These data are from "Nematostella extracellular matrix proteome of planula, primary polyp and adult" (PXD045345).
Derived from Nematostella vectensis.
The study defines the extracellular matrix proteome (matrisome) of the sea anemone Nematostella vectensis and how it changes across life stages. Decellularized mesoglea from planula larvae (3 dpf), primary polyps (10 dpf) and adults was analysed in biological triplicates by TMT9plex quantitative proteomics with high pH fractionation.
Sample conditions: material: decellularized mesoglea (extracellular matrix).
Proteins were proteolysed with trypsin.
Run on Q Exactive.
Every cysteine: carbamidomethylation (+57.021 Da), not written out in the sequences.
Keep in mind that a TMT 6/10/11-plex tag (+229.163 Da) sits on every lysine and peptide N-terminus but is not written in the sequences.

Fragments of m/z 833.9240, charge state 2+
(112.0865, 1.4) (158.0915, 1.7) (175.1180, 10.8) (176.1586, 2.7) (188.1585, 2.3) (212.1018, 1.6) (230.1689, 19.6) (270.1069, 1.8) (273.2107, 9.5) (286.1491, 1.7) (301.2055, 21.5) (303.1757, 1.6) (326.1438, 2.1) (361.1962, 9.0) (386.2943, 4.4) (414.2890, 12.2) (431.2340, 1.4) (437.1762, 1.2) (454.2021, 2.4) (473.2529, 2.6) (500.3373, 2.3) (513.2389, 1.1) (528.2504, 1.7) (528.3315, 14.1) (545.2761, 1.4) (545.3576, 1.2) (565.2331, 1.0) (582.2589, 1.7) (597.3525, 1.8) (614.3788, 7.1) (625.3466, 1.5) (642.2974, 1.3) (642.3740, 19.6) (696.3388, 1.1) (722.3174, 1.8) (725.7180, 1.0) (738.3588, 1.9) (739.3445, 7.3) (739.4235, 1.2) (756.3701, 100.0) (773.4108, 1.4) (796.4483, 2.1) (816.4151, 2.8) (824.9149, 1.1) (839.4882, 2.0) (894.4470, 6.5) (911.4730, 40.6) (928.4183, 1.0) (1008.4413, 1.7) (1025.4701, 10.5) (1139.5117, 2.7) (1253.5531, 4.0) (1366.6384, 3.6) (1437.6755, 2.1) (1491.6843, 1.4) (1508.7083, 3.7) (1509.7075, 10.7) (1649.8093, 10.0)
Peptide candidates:
1. ALNNPGDPNNQQR, almost certain
Modifications: only the fixed ones; Elemental formula: C65[13C]4H112N23[15N]O24; Mass error: -3.1 ppm; Intensity explained: 84%; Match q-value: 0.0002; Protein: Talin (NEMVEDRAFT_v1g159935, A7RL15); Species: Nematostella vectensis; Order taken from the database: P8-N9
Fragment matches: 112.0865 = immonium R-NH3 | 158.0915 = y1-NH3 | 175.1180 = y1 | 212.1018 = int. NP | 230.1689 = intact tag | 270.1069 = int. PGD | 273.2107 = a1 | 286.1491 = y2-NH3 | 301.2055 = b1 | 303.1757 = y2 | 326.1438 = int. NNP | 386.2943 = a2 | 414.2890 = b2 | 431.2340 = y3 | 454.2021 = int. PNNQ | 500.3373 = a3 | 513.2389 = y9++ | 528.2504 = y4-NH3 | 528.3315 = b3 | 545.2761 = y4 | 582.2589 = int. PNNQQ | 614.3788 = a4 | 625.3466 = b4-NH3 | 642.2974 = y5-NH3 | 642.3740 = b4 | 739.3445 = y6-NH3 | 739.4235 = b5 | 756.3701 = y6 | 796.4483 = b6 | 824.9149 = p-H2O++ | 894.4470 = b7-NH3 | 911.4730 = b7 | 928.4183 = y8 | 1008.4413 = y9-NH3 | 1025.4701 = y9 | 1139.5117 = y10 | 1253.5531 = y11 | 1366.6384 = y12